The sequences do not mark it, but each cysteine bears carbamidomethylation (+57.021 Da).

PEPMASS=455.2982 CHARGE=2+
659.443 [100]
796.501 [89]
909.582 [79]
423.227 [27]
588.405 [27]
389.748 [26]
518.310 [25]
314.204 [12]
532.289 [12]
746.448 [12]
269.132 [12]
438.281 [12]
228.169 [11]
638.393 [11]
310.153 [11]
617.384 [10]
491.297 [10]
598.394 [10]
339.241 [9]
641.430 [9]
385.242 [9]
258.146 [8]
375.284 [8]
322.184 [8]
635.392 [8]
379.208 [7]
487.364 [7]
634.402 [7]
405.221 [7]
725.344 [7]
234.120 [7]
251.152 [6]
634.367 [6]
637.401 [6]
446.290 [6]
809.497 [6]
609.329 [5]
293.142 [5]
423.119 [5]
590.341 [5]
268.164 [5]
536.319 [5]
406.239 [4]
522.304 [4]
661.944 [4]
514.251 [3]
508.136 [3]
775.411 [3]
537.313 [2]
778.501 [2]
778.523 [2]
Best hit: LHATLVKK
How sure: 0.99
Also possible: nothing close
PTMs: none | Molecular formula: C42H76N12O10 | Monoisotopic mass: 908.5807 Da | Share of listed intensity explained: 73% | Cleavages seen: 6 of 7 | From protein: Fumarate hydratase class II (fumC, A5FAJ1) | Location: 168-175 | Species: Flavobacterium johnsoniae | Measured neutral mass: 908.582 Da | Order not fixed by the main ion series: none
Assigned peaks: internal-VK 228.169; b2 251.152; internal-HAT 310.153; internal-TLV 314.204; b3 322.184; internal-ATLV 385.242; y7-H2O++ 389.748; b4-H2O 405.221; b4 423.227; precursor-H2O++ 446.290; y4 487.364; b5-H2O 518.310; b5 536.319; y5 588.405; b6-H2O 617.384; b6 635.392; y6-H2O 641.430; y6 659.443; b7-NH3 746.448; y7-H2O 778.501; y7 796.501; precursor 909.582

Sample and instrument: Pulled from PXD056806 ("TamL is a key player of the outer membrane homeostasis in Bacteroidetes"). The sample under study is from Flavobacterium johnsoniae. Experimental condition: medium: CYE medium. Protease used: trypsin. MS instrument: timsTOF Pro.